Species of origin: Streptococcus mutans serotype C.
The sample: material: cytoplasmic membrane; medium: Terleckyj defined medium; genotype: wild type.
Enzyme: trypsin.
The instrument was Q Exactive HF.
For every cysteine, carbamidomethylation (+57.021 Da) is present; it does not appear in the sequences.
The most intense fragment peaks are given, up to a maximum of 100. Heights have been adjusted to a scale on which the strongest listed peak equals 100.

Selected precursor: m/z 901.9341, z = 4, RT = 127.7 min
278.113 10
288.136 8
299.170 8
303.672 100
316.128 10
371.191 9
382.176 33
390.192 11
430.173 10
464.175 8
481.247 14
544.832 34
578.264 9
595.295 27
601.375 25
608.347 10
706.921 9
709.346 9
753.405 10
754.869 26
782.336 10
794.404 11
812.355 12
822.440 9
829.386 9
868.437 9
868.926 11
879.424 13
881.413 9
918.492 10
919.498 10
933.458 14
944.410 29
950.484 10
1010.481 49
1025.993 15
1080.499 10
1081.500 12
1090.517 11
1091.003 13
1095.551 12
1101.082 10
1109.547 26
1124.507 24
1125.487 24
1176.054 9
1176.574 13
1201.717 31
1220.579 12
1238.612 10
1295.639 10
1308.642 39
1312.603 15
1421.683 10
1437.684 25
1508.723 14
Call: YAFVNYADPTLGIEWENLAEAQVSEADKNHPL (prob. 0.99)
Molecular formula: C163H238N40O53
Monoisotopic mass: 3603.7158 Da
Precursor mass error: -2.4 ppm
Explained intensity: 53%
Organism: Streptococcus mutans
Neutral mass: 3603.707 Da
Cleavage: one end was not made by the enzyme
Residues whose order the peaks leave open: Y1-F3, Y6-A7, P9-G12, W15-E16, N17-L18, A21-Q22, S24-E25, A26-D27, K28-L32
Peaks accounted for: 278.113 internal NY; 299.170 internal NLA; 316.128 internal EW; 382.176 b3; 430.173 internal WEN; 464.175 internal NYAD; 481.247 b4; 578.264 b5-NH3; 595.295 b5; 608.347 y5; 754.869 y14²⁺; 794.404 y7; 812.355 b7-NH3; 829.386 b7; 868.437 y16²⁺; 944.410 b8; 1010.481 y9; 1025.993 y18²⁺; 1081.500 y19-H2O²⁺; 1090.517 y19²⁺; 1109.547 y10; 1124.507 b10-H2O; 1125.487 b10-NH3; 1220.579 y11-NH3; 1308.642 y12; 1312.603 b12; 1437.684 y13; 1508.723 y14